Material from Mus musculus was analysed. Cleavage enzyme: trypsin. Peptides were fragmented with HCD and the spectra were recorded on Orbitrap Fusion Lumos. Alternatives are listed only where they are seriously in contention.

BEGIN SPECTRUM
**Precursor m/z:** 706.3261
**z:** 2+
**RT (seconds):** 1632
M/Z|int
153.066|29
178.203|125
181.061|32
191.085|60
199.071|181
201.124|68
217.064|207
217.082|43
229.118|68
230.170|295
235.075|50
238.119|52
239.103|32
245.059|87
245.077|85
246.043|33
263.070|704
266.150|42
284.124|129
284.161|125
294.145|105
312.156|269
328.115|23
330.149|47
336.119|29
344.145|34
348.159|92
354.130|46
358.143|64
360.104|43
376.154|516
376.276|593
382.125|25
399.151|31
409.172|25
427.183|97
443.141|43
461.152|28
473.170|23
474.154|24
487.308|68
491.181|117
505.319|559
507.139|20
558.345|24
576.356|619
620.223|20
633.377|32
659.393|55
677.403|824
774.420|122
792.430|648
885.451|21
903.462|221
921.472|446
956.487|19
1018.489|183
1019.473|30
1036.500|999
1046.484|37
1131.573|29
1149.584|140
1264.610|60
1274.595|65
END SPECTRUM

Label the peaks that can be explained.
199.071 is b2-CH4SO, 201.124 is int(DI-CO), 217.082 is int(DT), 229.118 is int(DI), 230.170 is tag ion, 235.075 is a2, 245.059 is b2-H2O, 245.077 is int(DE), 263.070 is b2, 312.156 is b3-CH4SO, 344.145 is int(DID), 348.159 is a3, 358.143 is b3-H2O, 360.104 is int(DED), 376.154 is b3, 376.276 is y1, 427.183 is b4-CH4SO, 461.152 is int(DEDT), 473.170 is b4-H2O, 487.308 is y2-H2O, 491.181 is b4, 505.319 is y2, 558.345 is y3-H2O, 576.356 is y3, 620.223 is b5, 659.393 is y4-H2O, 677.403 is y4, 774.420 is y5-H2O, 792.430 is y5, 903.462 is y6-H2O, 921.472 is y6, 1018.489 is y7-H2O, 1019.473 is y7-NH3, 1036.500 is y7, 1131.573 is y8-H2O, 1149.584 is y8, 1264.610 is y9

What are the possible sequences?
M[Oxidation]DIDEDTAEK[TMT6plex] (almost certain, 99%)

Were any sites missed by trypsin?
No missed sites.

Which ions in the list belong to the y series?
y1, y2, y3, y4, y5, y6, y7, y8 and y9.

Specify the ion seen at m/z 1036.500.
It is y7 at m/z 1036.500: the last 7 residues (DEDTAEK), charge 1+.

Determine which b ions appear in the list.
b2, b3, b4 and b5.